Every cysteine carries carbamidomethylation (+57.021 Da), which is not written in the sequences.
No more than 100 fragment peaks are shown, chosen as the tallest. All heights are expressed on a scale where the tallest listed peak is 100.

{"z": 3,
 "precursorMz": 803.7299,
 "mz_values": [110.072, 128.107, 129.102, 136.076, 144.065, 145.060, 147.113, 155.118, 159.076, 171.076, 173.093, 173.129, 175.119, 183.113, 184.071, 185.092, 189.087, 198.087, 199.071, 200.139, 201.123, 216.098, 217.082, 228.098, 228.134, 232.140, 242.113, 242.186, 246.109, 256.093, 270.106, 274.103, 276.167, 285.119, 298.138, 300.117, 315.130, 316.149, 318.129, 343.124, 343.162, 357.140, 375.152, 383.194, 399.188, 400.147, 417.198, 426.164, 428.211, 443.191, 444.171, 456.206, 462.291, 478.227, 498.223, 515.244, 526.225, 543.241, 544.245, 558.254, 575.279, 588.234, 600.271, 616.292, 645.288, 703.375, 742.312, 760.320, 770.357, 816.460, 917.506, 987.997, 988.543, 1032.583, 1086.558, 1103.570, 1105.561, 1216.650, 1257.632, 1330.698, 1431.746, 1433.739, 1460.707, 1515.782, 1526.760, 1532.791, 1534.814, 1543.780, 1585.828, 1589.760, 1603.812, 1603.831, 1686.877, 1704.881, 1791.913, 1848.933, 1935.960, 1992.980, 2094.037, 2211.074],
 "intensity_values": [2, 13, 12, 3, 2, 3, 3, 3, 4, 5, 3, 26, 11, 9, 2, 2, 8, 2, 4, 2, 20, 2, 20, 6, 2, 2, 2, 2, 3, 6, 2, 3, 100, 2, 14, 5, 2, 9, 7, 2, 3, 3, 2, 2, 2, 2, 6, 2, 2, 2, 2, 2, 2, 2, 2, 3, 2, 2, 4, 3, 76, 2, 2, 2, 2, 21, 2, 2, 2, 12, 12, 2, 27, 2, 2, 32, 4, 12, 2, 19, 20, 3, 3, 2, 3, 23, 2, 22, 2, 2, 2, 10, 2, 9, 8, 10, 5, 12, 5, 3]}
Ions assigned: 175.119 = y1 +R, 276.167 = y2 +T, 478.227 = y4 +SD, 575.279 = y5 +P, 703.375 = y6 +K, 816.460 = y7 +L, 917.506 = y8 +T, 988.543 = y9 +A, 1103.570 = y10 +D, 1216.650 = y11 +I, 1330.698 = y12 +N, 1431.746 = y13 +T, 1532.791 = y14 +T, 1603.831 = y15 +A, 1704.881 = y16 +T, 1791.913 = y17 +S, 1848.933 = y18 +G, 1935.960 = y19 +S, 1992.980 = y20 +G, 2094.037 = y21 +T, 201.123 = b2 +VT, 316.149 = b3 +D, 417.198 = b4 +T, 558.254 = y5-NH3, 1585.828 = y15-H2O, 1686.877 = y16-H2O, 987.997 = y20-H2O²⁺, 183.113 = b2-H2O, 298.138 = b3-H2O, 399.188 = b4-H2O, 456.206 = b5-H2O, 543.241 = b6-H2O, 173.129 = a2, 145.060 = internal GS, 159.076 = internal TG, 171.076 = internal ST-H2O, 173.093 = internal TA, 185.092 = internal PS, 189.087 = internal ST, 198.087 = internal TN-H2O, 199.071 = internal TD-H2O, 200.139 = internal NI-CO, 216.098 = internal TN, 217.082 = internal TD, 228.098 = internal TGS-H2O, 228.134 = internal NI, 242.186 = internal LK, 246.109 = internal TGS, 256.093 = internal DTG-H2O, 274.103 = internal DTG, 300.117 = internal PSD, 318.129 = internal TDT, 343.162 = internal NID, 375.152 = internal TDTG, 428.211 = internal KPSD
Best match: VTDTGSGSTATTNIDATLKPSDTR
Posterior probability: 99%
Modified residues: none; Mass error: +0.5 ppm; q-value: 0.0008; Stretches of unproven order: V1-T2, S21-D22

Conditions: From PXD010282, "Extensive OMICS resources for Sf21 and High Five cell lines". Species listed for the study: Spodoptera frugiperda and Trichoplusia ni. The sample: strain: Sf21; material: cells; extract: tryptic peptides, high pH reversed-phase prefractionated; method: MaxQuant Andromeda peak list, HCD FTMS. enzyme=trypsin. The peak lists were processed by MaxQuant, which moves fragments of known charge to their 1+ m/z.